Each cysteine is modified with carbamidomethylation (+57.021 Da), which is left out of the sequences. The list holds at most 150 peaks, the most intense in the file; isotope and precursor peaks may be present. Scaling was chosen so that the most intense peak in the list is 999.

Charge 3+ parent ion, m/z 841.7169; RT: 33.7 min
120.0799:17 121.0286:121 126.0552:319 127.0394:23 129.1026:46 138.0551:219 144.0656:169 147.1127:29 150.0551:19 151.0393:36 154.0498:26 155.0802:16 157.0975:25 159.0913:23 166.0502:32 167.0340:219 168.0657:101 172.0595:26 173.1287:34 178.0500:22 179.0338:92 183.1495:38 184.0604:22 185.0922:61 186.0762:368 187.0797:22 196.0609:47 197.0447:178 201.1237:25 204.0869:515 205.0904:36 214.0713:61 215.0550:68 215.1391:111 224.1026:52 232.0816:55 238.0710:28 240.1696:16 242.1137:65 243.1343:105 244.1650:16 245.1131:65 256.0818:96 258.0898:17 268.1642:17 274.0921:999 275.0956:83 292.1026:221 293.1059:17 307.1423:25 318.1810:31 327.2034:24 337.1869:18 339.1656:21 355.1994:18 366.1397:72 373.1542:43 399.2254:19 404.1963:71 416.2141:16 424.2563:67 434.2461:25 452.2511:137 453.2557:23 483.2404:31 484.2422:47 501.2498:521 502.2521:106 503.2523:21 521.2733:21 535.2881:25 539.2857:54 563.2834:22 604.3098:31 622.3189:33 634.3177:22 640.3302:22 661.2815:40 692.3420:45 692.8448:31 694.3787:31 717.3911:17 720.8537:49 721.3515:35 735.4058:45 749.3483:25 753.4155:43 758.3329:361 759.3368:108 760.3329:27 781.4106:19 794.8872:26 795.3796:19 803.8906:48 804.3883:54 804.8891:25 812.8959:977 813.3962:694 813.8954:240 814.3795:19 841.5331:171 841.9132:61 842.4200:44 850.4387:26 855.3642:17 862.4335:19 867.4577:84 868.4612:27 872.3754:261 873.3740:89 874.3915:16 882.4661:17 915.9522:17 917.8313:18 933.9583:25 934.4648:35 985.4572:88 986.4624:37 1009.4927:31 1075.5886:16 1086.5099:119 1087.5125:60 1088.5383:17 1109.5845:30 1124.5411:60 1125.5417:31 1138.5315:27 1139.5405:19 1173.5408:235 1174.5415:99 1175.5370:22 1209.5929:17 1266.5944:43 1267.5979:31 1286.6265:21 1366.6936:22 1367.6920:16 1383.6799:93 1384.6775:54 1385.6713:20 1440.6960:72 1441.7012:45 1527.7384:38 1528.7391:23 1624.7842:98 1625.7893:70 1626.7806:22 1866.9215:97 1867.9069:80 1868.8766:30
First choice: LEPSGPISTINPCPPCK + O-linked sugar of composition HexNAc1Hex1NeuAc1 (+656.228 Da) (site open) (fairly high)
Neutral mass: 2522.129 Da
Fragment ions: 129.1026 = y1-H2O, 138.0551 = HexNAc fragment oxonium, 144.0656 = HexNAc fragment oxonium, 147.1127 = y1, 155.0802 = internal GP, 157.0975 = internal PS-CO, 168.0657 = HexNAc-2H2O oxonium, 173.1287 = internal IS-CO, 185.0922 = internal PS, 186.0762 = HexNAc-H2O oxonium, 187.0797 = HexNAc-H2O oxonium 13C, 201.1237 = internal IS, 204.0869 = HexNAc oxonium, 205.0904 = HexNAc oxonium 13C, 215.1391 = a2, 224.1026 = internal PSG-H2O, 242.1137 = internal PSG, 243.1343 = b2, 258.0898 = internal PC, 268.1642 = internal GPI, 274.0921 = NeuAc-H2O oxonium, 275.0956 = NeuAc-H2O oxonium 13C, 292.1026 = NeuAc oxonium, 293.1059 = NeuAc oxonium 13C, 307.1423 = y2, 339.1656 = internal PSGP, 355.1994 = internal SGPI, 366.1397 = HexHexNAc oxonium, 399.2254 = internal PIST, 404.1963 = y3, 416.2141 = internal STIN, 452.2511 = internal PSGPI, 453.2557 = internal PSGPI 13C, 483.2404 = y4-H2O, 484.2422 = b5, 501.2498 = y4, 502.2521 = y4 13C, 503.2523 = y4 13C2, 539.2857 = internal PSGPIS, 563.2834 = b6-H2O, 661.2815 = y5, 692.3420 = y12++, 692.8448 = y12++ 13C, 694.3787 = b7, 720.8537 = y13++, 721.3515 = y13++ 13C, 753.4155 = a8, 758.3329 = y6, 759.3368 = y6 13C, 781.4106 = b8, 803.8906 = y15-H2O++, 804.3883 = y15-NH3++, 804.8891 = y15-NH3++ 13C, 812.8959 = y15++, 813.3962 = y15++ 13C, 813.8954 = y15++ 13C2, 872.3754 = y7, 873.3740 = y7 13C, 933.9583 = Y0++, 934.4648 = Y0++ 13C, 985.4572 = y8, 986.4624 = y8 13C, 1086.5099 = y9, 1087.5125 = y9 13C, 1109.5845 = b11, 1173.5408 = y10, 1174.5415 = y10 13C, 1175.5370 = y10 13C2, 1286.6265 = y11, 1383.6799 = y12, 1384.6775 = y12 13C, 1385.6713 = y12 13C2, 1440.6960 = y13, 1441.7012 = y13 13C, 1527.7384 = y14, 1528.7391 = y14 13C, 1624.7842 = y15, 1625.7893 = y15 13C, 1626.7806 = y15 13C2, 1866.9215 = Y0

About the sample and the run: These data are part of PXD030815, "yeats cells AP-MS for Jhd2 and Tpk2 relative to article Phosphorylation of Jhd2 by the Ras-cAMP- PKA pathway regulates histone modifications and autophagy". The sample material stems from Saccharomyces cerevisiae. The sample: material: affinity-purified protein complexes from cell lysate; medium: YPD rich medium; time: grown to OD600 1.0; extract: anti-FLAG or IgG bead affinity purification, on-bead trypsin digest. Protein cleavage by trypsin. Peptides were fragmented with HCD and the spectra were recorded on Q Exactive HF.